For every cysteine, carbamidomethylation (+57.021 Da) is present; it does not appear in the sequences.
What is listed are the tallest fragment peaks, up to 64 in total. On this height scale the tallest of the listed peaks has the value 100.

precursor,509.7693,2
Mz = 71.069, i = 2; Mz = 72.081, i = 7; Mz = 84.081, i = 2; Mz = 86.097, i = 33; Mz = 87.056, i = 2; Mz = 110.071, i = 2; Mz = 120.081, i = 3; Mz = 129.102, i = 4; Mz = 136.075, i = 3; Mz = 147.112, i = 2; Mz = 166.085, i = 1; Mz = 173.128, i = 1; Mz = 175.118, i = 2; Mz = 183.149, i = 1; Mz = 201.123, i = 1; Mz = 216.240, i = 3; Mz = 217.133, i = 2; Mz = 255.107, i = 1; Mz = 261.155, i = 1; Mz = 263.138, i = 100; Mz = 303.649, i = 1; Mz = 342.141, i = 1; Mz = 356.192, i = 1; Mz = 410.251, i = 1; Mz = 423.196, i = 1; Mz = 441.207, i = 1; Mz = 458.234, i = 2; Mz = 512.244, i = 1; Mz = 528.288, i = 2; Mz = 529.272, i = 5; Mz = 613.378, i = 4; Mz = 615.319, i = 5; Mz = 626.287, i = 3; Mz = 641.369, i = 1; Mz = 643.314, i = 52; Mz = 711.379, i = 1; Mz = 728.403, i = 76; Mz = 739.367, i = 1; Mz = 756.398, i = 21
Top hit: DRSVANIPF
Estimated probability: 0.99
Modified residues: none
Formula: C45H71N13O14
Cleavages seen: 5 of 8
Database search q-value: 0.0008
Protein match: Phosphoserine aminotransferase (serC, Q8DSV3)
Protein positions: 295-303
Explained peaks: 72.081: imm(V), 86.097: imm(L/I), 87.056: imm(N), 120.081: imm(F), 166.085: y1, 255.107: b2-NH3, 263.138: y2, 342.141: b3-NH3, 441.207: b4-NH3, 458.234: b4, 512.244: b5-NH3, 529.272: b5, 615.319: a6, 626.287: b6-NH3, 643.314: b6, 728.403: a7, 739.367: b7-NH3, 756.398: b7

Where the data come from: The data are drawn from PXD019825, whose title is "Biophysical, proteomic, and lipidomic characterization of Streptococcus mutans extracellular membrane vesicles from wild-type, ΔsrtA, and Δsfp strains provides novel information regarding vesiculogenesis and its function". Sample origin: Streptococcus mutans serotype C. Proteins were proteolysed with trypsin. Which instrument? Q Exactive HF.